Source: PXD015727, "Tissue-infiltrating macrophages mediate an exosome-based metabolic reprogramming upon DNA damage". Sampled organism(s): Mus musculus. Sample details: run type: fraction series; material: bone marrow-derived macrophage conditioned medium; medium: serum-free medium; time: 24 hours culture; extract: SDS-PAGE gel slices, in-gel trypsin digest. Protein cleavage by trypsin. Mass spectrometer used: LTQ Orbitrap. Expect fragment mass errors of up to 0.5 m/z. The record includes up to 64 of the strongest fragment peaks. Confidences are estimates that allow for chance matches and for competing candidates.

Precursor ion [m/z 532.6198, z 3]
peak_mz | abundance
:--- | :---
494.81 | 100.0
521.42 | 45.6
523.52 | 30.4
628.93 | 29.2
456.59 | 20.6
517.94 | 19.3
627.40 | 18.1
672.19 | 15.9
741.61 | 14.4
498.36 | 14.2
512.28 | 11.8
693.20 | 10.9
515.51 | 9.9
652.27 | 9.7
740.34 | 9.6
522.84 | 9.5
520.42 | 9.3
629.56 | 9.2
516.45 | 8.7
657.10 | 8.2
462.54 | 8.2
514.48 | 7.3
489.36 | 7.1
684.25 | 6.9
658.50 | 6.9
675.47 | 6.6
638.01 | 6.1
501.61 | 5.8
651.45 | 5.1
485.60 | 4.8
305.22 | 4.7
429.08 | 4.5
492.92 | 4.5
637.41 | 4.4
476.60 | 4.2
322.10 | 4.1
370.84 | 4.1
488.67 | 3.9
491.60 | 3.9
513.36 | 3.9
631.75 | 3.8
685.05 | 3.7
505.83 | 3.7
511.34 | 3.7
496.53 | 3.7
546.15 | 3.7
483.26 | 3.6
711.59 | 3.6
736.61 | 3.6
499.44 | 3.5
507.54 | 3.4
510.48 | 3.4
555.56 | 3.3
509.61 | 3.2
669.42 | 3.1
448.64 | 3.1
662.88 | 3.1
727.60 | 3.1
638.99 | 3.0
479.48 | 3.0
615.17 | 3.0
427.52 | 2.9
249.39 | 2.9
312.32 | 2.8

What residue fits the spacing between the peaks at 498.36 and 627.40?
The gap comes to 129.04. The residue that fits is glutamate (E), residue mass 129.04.

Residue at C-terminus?
Residue: arginine (R).

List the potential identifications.
NPQFQKLLEWHR, 99%

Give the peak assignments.
462.54 = y10+++, 494.81 = y11+++, 498.36 = y3, 499.44 = y3 M+1, 627.40 = y4, 628.93 = y9++, 693.20 = y10++, 740.34 = y5, 741.61 = y11++

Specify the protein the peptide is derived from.
Glucose-6-phosphate isomerase (Gpi, P06745), residues 7 to 18 (other genes whose proteins hold it: 1).

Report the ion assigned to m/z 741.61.
m/z: 741.61 | Ion: y11++ | Description: the last 11 residues (PQFQKLLEWHR), charge 2+

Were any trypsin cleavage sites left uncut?
1; cleavage was missed after K6.

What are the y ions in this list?
y3, y4, y5, y9, y10 and y11.